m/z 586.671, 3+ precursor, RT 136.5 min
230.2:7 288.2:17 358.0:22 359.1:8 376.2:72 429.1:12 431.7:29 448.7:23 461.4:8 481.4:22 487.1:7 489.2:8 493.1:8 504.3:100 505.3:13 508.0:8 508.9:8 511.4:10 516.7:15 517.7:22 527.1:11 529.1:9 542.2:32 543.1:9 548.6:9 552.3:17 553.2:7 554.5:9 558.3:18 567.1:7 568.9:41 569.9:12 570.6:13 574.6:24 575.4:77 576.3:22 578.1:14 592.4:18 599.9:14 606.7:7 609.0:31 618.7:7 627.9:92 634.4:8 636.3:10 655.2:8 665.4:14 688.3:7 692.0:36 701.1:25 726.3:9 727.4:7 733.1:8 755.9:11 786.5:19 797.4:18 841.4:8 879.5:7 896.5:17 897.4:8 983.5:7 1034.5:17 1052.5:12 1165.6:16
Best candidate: NDGAAILAAVSSIAQK(+229.16)
Confidence in the match: 99%
Protein match: NADH-ubiquinone oxidoreductase 75 kDa subunit, mitochondrial (NDUFS1, P28331)
Position in protein: 484-499
Organism: Homo sapiens
Neutral mass: 1756.991 Da
Order taken from the database: N1-D2, G3-A4
Peaks accounted for:
- 376.2: y1
- 504.3: y2
- 575.4: y3
- 288.2: y3²⁺
- 688.3: y4
- 431.7: y6²⁺
- 481.4: y7²⁺
- 516.7: y8²⁺
- 552.3: y9²⁺
- 609.0: y10²⁺
- 665.4: y11²⁺
- 701.1: y12²⁺
- 230.2: b2
- 358.0: b4
- 429.1: b5
- 542.2: b6
- 655.2: b7
- 726.3: b8
- 797.4: b9
- 896.5: b10
- 448.7: b10²⁺
- 983.5: b11
- 592.4: b13²⁺
- 627.9: b14²⁺
- 692.0: b15²⁺
- 558.3: y3-NH3
- 508.0: y8-H2O²⁺
- 755.9: y14-H2O²⁺
- 879.5: b10-NH3
- 1052.5: b12-H2O
- 1165.6: b13-H2O
- 618.7: b14-H2O²⁺
- 505.3: y2+i
- 543.1: b6+i
- 576.3: y3+i
- 897.4: b10+i

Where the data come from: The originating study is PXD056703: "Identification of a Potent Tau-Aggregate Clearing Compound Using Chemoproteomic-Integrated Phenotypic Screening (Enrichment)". Species of origin: Homo sapiens. Live SH-SY5Y cells treated with probe (5 µM) ± competitor (25 µM) 30 min; lysis, CuAAC click to biotin-azide, MeOH/CHCl3 precipitation, reduction/alkylation, streptavidin enrichment, on-bead trypsin digestion, TMT labelling, fractionation; Orbitrap Fusion Lumos. Sample conditions: strain: SH-SY5Y; material: cell lysate; extract: streptavidin enrichment of probe-labelled proteins. The peptides come from proteins digested with trypsin. Fragment spectra were generated by CID and measured on Orbitrap Fusion Lumos. Fragment m/z values are accurate only to about 0.5.